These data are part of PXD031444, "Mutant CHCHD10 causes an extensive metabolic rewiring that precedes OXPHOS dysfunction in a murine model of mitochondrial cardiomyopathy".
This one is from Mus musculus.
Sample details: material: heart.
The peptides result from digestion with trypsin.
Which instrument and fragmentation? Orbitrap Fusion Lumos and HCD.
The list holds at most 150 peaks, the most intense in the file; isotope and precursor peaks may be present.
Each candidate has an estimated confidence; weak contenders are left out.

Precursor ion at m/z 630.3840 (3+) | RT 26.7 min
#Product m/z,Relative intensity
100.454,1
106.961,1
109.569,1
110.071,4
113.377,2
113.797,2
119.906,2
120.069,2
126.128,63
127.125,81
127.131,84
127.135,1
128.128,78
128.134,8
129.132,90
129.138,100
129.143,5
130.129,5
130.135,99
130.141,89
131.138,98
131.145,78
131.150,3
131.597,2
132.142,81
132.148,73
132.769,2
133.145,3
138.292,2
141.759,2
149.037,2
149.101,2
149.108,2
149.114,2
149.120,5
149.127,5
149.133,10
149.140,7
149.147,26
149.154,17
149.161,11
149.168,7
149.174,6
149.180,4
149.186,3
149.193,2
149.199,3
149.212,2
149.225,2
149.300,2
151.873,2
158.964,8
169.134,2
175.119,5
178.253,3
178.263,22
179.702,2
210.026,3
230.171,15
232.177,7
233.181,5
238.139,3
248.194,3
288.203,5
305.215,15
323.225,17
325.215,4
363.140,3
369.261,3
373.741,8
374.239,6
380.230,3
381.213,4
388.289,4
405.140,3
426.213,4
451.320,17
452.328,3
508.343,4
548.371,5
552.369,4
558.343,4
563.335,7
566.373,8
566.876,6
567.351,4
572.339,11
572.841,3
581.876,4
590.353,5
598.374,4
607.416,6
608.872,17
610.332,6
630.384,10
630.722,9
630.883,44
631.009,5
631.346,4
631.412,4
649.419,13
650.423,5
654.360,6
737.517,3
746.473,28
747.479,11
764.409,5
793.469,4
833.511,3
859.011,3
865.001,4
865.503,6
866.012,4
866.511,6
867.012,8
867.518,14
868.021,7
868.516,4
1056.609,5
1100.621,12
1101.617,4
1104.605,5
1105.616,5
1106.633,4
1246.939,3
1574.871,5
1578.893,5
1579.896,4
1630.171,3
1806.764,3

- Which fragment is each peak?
  451.320,y1 +K[TMTpro]
552.369,y2 +T
649.419,y3 +P
325.215,y3²⁺
746.473,y4 +P
373.741,y4²⁺
833.511,y5 +S
737.517,b1 +[TMTpro]-K[TMTpro]
369.261,b1²⁺
572.339,b5²⁺
631.412,y3-H2O
563.335,b5-H2O²⁺
630.384,p³⁺
305.215,tag ion
126.128,reporter ion
127.125,reporter ion
127.131,reporter ion
127.135,reporter ion
128.128,reporter ion
128.134,reporter ion
129.132,reporter ion
129.138,reporter ion
129.143,reporter ion
130.129,reporter ion
130.135,reporter ion
130.141,reporter ion
131.138,reporter ion
131.145,reporter ion
131.150,reporter ion
132.142,reporter ion
132.148,reporter ion
133.145,reporter ion
572.841,b5²⁺ iso1
630.722,p³⁺ iso1
650.423,y3 iso1
747.479,y4 iso1

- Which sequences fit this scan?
  [TMTpro]-K[TMTpro]MTSSPPTK[TMTpro], probability 99%